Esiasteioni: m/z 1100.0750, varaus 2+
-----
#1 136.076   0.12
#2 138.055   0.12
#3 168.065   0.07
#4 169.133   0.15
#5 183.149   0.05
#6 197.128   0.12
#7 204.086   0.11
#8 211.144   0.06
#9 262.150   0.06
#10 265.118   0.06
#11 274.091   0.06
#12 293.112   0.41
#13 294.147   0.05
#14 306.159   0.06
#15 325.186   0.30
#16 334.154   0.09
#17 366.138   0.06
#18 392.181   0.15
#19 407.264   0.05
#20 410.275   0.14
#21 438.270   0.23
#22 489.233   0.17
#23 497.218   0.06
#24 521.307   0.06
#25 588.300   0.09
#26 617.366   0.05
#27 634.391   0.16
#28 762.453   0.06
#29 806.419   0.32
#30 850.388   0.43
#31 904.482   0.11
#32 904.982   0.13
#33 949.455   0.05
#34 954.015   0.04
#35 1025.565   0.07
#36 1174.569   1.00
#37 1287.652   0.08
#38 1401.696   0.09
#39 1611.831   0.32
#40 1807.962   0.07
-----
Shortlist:
1. YEVPVPLNIPQVPSSTSESR (very likely, 90%)
Theoretical neutral mass: 2198.1219 Da | Error: +6.2 ppm | Share of listed intensity explained: 84% | Bond coverage: 10 of 19 | Protein: Maltase-glucoamylase (MGAM, A0A3Q2LDB5) | Protein's organism: Equus caballus | Neutral mass: 2198.135 Da
Peak annotations: 262.150 y2 | 850.388 y8 | 949.455 y9 | 1174.569 y11 | 1287.652 y12 | 1401.696 y13 | 1611.831 y15 | 806.419 y15^2 | 1807.962 y17 | 904.482 y17^2 | 954.015 y18^2 | 293.112 b2 | 392.181 b3 | 489.233 b4 | 588.300 b5 | 1025.565 b9 | 265.118 a2 | 169.133 internal VP-CO | 183.149 internal PL-CO | 197.128 internal VP | 211.144 internal PL | 325.186 internal PLN | 407.264 internal PVPL | 438.270 internal PLNI | 521.307 internal PVPLN | 634.391 internal PVPLNI | 136.076 imm. Y | 904.982 y17^2 13C

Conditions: Biological source: Equus caballus. The study compares the protein composition and the site-specific N-glycosylation of four commercial pregnant mare serum gonadotropin (equine chorionic gonadotropin) products by proteomics. Each product is one run, analysed for protein identification and glycopeptides. Experimental condition: material: pregnant mare serum gonadotropin product; product: company D. Peptides were generated by digestion with trypsin. Instrument = Q Exactive.